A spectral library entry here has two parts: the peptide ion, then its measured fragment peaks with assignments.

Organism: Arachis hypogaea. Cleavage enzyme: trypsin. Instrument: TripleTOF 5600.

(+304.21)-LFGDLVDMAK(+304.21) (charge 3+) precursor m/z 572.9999
104.050 15 imm M
110.068 17
129.098 10
136.075 16
141.094 14
143.100 30
145.103 26
147.103 12
171.111 9
175.117 14
188.103 9
201.178 45
201.191 11
203.183 19
215.117 14
219.191 40
221.195 14
223.201 10
230.079 11
255.083 11
259.094 12
305.209 27
315.145 6
318.166 6
335.186 9
348.193 7
374.231 10
376.286 15
382.156 9
392.247 14
404.280 46
404.293 17
418.300 16 b1
451.316 61 y1
451.340 11
458.319 6
491.274 7
505.333 34 y2-NH3
522.364 13 y2
532.333 10
533.317 100
533.349 19
560.300 7
564.408 7
565.365 8 b2
598.373 44
598.407 27
622.397 6 b3
636.371 24 y3-NH3
664.346 21
664.380 59
715.333 6
716.478 9
737.391 8
737.422 19 b4
768.434 10 y4
778.442 7
850.489 7 b5
892.494 35
961.468 7
1006.496 10
1006.533 26
1007.554 10
1064.580 7 b7
Confidence in the match: 0.99